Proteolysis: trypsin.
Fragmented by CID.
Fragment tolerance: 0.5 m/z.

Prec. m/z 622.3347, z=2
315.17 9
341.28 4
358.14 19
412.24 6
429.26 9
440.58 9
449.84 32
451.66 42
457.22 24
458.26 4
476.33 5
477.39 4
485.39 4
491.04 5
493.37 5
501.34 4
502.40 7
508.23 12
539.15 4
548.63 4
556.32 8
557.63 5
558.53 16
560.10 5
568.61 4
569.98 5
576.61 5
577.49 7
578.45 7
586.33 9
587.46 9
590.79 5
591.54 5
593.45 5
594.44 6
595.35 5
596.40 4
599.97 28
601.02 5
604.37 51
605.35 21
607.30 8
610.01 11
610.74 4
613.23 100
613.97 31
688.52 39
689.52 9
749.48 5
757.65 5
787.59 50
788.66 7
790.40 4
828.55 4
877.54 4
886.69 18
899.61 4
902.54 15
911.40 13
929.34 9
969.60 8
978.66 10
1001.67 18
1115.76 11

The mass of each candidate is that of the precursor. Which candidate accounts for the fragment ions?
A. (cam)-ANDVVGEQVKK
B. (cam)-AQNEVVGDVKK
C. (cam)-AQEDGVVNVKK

It is A, (cam)-ANDVVGEQVKK. Matched b and y ions stand at 13 for A, 3 for B and 6 for C.

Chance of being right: 0.85
Peak labels: {"b3-NH3": 341.28, "b3": 358.14, "a4": 429.26, "b4": 457.22, "b4 iso1": 458.26, "y4-NH3": 485.39, "y4": 502.40, "b5": 556.32, "y10++": 558.53, "precursor-H2O++": 613.23, "y6": 688.52, "y6 iso1": 689.52, "y7": 787.59, "y7 iso1": 788.66, "y8": 886.69, "b9": 969.60, "y9": 1001.67, "y10": 1115.76}